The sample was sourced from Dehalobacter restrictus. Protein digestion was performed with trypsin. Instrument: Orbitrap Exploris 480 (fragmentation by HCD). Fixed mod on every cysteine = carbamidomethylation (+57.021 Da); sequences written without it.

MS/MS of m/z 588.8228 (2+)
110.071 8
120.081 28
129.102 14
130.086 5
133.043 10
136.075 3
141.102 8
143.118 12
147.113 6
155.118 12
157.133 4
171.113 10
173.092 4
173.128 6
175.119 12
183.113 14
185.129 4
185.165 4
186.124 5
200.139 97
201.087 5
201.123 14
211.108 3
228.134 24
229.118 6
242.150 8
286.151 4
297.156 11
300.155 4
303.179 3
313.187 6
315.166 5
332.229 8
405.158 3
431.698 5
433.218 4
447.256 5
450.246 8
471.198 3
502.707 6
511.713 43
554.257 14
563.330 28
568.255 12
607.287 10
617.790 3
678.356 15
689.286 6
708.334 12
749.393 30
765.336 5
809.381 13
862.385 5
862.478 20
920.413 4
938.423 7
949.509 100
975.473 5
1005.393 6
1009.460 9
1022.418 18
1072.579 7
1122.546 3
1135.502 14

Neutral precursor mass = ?
That works out to 1175.631 Da: (m/z − 1.00728) × 2.

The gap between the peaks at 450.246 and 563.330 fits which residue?
Delta = 113.084; match: leucine or isoleucine (L/I) (residue mass 113.084).

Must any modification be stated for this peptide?
No.

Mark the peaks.
imm(F) at 120.081, int. LA-CO at 157.133, int. IS-CO at 173.128, y1 at 175.119, int. IS-H2O at 183.113, int. LA at 185.129, a2 at 200.139, int. IS at 201.123, b2-NH3 at 211.108, b2 at 228.134, int. DL at 229.118, y2-NH3 at 286.151, b3-H2O at 297.156, int. LAD at 300.155, y2 at 303.179, b3 at 315.166, y3-NH3 at 433.218, y3 at 450.246, y4 at 563.330, y5 at 678.356, y6 at 749.393, y7 at 862.478, y8 at 949.509

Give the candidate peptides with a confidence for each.
  NISLADLFQR, probability 99%
Another precursor seems to contribute: CPFFHFADIVLAETTCDGKK [z=4] - y1 at 147.113, y3 at 332.229, b3 at 405.158, y4 at 447.256, y5 at 607.287, b5 at 689.286, y6 at 708.334, y7 at 809.381, y8 at 938.423, y9 at 1009.460, b8 at 1022.418, y10 at 1122.546, b9 at 1135.502